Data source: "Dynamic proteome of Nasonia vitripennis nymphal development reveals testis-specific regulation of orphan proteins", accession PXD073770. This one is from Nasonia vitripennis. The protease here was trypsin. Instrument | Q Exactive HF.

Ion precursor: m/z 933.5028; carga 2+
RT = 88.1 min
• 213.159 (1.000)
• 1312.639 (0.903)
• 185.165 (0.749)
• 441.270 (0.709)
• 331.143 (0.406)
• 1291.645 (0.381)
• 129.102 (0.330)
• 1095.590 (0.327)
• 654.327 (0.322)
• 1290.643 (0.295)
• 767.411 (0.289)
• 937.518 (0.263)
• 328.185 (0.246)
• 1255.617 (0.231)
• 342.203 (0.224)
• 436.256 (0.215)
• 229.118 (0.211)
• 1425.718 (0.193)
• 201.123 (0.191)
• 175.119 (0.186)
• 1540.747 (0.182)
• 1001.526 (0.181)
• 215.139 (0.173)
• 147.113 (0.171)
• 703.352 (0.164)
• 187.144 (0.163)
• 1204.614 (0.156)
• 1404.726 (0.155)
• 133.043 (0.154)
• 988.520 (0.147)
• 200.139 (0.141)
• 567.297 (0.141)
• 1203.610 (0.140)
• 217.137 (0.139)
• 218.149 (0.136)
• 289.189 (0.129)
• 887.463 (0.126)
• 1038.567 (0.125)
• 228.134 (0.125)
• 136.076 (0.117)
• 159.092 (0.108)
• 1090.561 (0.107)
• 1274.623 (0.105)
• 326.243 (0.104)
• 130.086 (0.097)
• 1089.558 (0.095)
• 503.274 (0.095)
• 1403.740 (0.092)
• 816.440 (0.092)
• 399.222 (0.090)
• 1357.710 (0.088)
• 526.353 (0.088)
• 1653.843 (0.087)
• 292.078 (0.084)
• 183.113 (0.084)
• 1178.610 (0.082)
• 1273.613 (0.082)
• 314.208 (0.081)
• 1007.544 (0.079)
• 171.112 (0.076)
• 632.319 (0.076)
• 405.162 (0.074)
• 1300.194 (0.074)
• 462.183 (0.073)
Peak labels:
147.113  y1 +K
218.149  y2 +A
289.189  y3 +A
436.256  y4 +F
567.297  y5 +M
654.327  y6 +S
767.411  y7 +L
937.518  y9 +GI
1038.567  y10 +T
1095.590  y11 +G
1255.617  y12 +C(cam)
1312.639  y13 +G
1425.718  y14 +I
1540.747  y15 +D
1653.843  y16 +L
213.159  b2 +IV
326.243  b3 +L
441.270  b4 +D
129.102  y1-H2O
130.086  y1-NH3
200.139  y2-H2O
201.123  y2-NH3
185.165  a2
229.118  int LD
314.208  int ILS
328.185  int VLD
342.203  int LDI
399.222  int LDIG
133.043  immonium C(cam)
Possible sequences:
1) IVLDIGC(cam)GTGILSMFAAK (prob. 90%)
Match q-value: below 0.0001 | Neutral mass: 1864.991 Da | Order not shown by the fragments: I1-V2, G10-I11
Another precursor seems to contribute: AVC(cam)MLSNTTAIAEAWAR/2 at m/z 932.96, with b2 171.112, y1 175.119, b3 331.143, b4 462.183, y4 503.274, y5 632.319, y6 703.352, y7 816.440, y9 988.520, y11 1203.610, y12 1290.643